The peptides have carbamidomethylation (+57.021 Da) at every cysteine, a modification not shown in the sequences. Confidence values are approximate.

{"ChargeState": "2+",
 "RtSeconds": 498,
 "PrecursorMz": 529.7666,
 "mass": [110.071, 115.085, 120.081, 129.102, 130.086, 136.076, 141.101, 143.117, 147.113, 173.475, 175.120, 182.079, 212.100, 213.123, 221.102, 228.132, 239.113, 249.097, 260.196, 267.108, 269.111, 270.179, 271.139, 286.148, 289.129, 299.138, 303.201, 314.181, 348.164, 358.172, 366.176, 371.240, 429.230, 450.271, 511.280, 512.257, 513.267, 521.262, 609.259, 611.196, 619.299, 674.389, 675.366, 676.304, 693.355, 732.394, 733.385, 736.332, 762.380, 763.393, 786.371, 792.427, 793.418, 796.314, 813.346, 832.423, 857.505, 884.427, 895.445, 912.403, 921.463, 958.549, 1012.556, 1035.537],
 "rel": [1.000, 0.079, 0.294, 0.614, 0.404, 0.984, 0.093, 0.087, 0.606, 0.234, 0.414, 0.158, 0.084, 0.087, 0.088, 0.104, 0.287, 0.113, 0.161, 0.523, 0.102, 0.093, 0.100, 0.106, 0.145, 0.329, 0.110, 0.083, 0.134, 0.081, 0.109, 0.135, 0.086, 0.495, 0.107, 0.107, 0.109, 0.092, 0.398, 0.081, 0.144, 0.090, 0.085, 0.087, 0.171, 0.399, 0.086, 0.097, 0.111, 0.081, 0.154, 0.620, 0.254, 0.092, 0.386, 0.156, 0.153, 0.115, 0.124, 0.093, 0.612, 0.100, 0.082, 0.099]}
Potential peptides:
- HEVQDFGVK, probability 99%
PTMs: none; Formula: C47H71N13O15; Theoretical neutral mass: 1057.5193 Da; Error: -0.6 ppm; Share of listed intensity explained: 53%; Bonds covered: 7 of 8; Taxon: Mus musculus; Observed mass: 1057.519 Da; Order not shown by the fragments: Q4-D5
Identified fragments: 110.071 imm(H); 120.081 imm(F); 129.102 y1-H2O; 130.086 y1-NH3; 147.113 y1; 228.132 int(VQ); 239.113 a2; 249.097 b2-H2O; 267.108 b2; 303.201 y3; 348.164 b3-H2O; 366.176 b3; 450.271 y4; 609.259 b5; 693.355 y6; 792.427 y7; 796.314 b7-NH3; 813.346 b7; 884.427 a8; 912.403 b8; 921.463 y8

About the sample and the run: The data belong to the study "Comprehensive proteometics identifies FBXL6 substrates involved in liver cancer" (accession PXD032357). The biological material was derived from Mus musculus. Experimental condition: material: liver tissue; health: normal tissue. Proteins were subjected to digestion with trypsin. The instrument in this experiment was Orbitrap Fusion; ions were fragmented by HCD.